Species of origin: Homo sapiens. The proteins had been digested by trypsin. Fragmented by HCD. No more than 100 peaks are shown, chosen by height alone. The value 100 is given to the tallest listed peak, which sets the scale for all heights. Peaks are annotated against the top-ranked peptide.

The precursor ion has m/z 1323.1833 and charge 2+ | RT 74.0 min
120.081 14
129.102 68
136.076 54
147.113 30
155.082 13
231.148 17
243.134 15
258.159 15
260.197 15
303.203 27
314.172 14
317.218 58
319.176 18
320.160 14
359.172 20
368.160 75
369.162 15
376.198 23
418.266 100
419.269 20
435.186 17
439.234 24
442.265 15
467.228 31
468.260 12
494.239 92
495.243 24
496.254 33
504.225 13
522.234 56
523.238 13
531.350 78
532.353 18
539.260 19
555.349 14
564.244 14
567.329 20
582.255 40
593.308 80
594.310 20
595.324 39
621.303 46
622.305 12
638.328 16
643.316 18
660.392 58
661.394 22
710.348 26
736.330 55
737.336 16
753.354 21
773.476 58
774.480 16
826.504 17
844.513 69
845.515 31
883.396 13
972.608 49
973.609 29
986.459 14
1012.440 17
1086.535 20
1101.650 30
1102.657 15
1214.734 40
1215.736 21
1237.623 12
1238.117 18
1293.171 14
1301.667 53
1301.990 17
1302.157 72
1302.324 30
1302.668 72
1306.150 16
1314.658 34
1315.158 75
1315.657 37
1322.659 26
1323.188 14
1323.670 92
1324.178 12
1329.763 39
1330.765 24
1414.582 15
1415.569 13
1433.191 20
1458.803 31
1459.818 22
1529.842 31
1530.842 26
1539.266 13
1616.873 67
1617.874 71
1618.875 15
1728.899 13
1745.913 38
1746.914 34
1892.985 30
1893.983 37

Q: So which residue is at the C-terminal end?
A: Residue: lysine (K).

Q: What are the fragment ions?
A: 147.113 = y1 | 260.197 = y2 | 317.218 = y3 | 418.266 = y4 | 531.350 = y5 | 660.392 = y6 | 773.476 = y7 | 844.513 = y8 | 972.608 = y9 | 1101.650 = y10 | 1214.734 = y11 | 1329.763 = y12 | 1458.803 = y13 | 1529.842 = y14 | 1616.873 = y15 | 1745.913 = y16 | 1892.985 = y17 | 1237.623 = y22(2+) | 319.176 = b2 | 376.198 = b3 | 539.260 = b4 | 638.328 = b5 | 753.354 = b6 | 129.102 = y1-H2O | 826.504 = y8-H2O | 1728.899 = y16-NH3 | 359.172 = b3-NH3 | 522.234 = b4-NH3 | 621.303 = b5-NH3 | 736.330 = b6-NH3 | 883.396 = b7-NH3 | 1012.440 = b8-NH3 | 1414.582 = b12-NH3 | 1314.658 = prec-NH3(2+) | 243.134 = internal-LE | 314.172 = internal-ALE | 320.160 = internal-GYV | 368.160 = internal-FGY | 435.186 = internal-GYVD | 442.265 = internal-LEKA | 467.228 = internal-FGYV | 120.081 = imm(F) | 136.076 = imm(Y) | 369.162 = internal-FGY 13C | 419.269 = y4 13C | 523.238 = b4-NH3 13C | 532.353 = y5 13C | 622.305 = b5-NH3 13C | 661.394 = y6 13C | 737.336 = b6-NH3 13C | 774.480 = y7 13C | 845.515 = y8 13C | 973.609 = y9 13C | 1102.657 = y10 13C | 1215.736 = y11 13C | 1238.117 = y22(2+) 13C | 1315.158 = prec-NH3(2+) 13C | 1315.657 = prec-NH3(2+) 13C2 | 1330.765 = y12 13C | 1459.818 = y13 13C | 1530.842 = y14 13C | 1617.874 = y15 13C | 1618.875 = y15 13C2 | 1746.914 = y16 13C | 1893.983 = y17 13C

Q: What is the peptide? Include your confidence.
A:
#1 [Carbamyl]-KFGYVDFESAEDLEKALELTGLK (firm)

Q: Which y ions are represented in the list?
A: y1, y2, y3, y4, y5, y6, y7, y8, y9, y10, y11, y12, y13, y14, y15, y16, y17 and y22.

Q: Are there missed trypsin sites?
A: After K1 and K15; 2 in total.